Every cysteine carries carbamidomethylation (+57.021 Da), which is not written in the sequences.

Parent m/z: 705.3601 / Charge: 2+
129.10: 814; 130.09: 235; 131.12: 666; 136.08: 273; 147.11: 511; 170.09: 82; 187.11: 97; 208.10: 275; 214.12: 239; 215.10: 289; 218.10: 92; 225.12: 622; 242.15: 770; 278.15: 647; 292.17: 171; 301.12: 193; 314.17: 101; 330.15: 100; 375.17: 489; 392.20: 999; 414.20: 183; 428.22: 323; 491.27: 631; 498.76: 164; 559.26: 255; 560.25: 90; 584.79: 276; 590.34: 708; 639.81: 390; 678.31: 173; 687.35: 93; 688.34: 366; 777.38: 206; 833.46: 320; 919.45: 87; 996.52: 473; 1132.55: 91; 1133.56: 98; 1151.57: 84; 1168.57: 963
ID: LQGDYKDVVNMK
Certainty: 0.99
Chemical formula: C61H100N16O20S; Explained intensity: 86%; Bond coverage: 8 of 11; Organism: Homo sapiens; Residues the ladder does not order: L1-Q2, G3-D4, K6-D7
Ions assigned: {"y1-H2O": 129.10, "y1-NH3": 130.09, "Imm-Y": 136.08, "y1": 147.11, "internal-DV-CO": 187.11, "internal-VN": 214.12, "internal-DV": 215.10, "b2-NH3": 225.12, "b2": 242.15, "y2": 278.15, "internal-YK": 292.17, "internal-QGD": 301.12, "internal-DVV": 314.17, "y3-NH3": 375.17, "y3": 392.20, "b4": 414.20, "internal-DVVN": 428.22, "y4": 491.27, "y8^2": 498.76, "b5-H2O": 559.26, "y10^2": 584.79, "y5": 590.34, "y11-H2O^2": 639.81, "b6-H2O": 687.35, "b6-NH3": 688.34, "y7": 833.46, "b8": 919.45, "y8": 996.52, "y10": 1168.57}

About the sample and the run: Organism of origin: Homo sapiens. The experiment used HCD for fragmentation.